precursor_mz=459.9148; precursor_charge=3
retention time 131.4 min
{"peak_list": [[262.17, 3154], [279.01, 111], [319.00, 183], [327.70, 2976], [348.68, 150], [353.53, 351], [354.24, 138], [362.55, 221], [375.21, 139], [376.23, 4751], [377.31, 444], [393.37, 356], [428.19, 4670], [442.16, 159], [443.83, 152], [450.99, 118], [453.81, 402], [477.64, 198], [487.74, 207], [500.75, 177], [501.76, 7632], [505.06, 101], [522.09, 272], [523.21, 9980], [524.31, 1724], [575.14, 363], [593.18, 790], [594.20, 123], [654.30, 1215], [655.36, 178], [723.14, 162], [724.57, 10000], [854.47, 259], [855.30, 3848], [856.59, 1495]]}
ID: [TMT6plex]-EFSMMFK[TMT6plex] (prob. 95%)
PTMs: a TMT 6/10/11-plex tag on the N-terminus and a TMT 6/10/11-plex tag on K7; Molecular formula: C58[13C]8H102N10[15N]2O15S2; Theoretical neutral mass: 1376.7238 Da; Error: -0.9 ppm; Intensity explained: 75%; Bond coverage: 4 of 6; Precursor neutral mass: 1376.723 Da
Explained peaks: 262.17 is y2^2; 327.70 is y3^2; 353.53 is b4-18^2; 362.55 is b4^2; 376.23 is y1; 377.31 is y1 iso1; 393.37 is y4^2; 428.19 is b5^2; 453.81 is parent-18^3; 501.76 is b6^2; 523.21 is y2; 524.31 is y2 iso1; 575.14 is b3-18; 593.18 is b3; 594.20 is b3 iso1; 654.30 is y3; 655.36 is y3 iso1; 855.30 is b5

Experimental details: The study covers Homo sapiens and Mus musculus. Conditions of this sample: material: hippocampus; tmt channels: Ubqln2 knockout and wild type littermates mixed; method: TMT10-plex SPS-MS3, Orbitrap Fusion; fraction: 5. The proteins were cleaved with trypsin. Fragmentation | CID. Fragment m/z values are accurate only to about 0.5.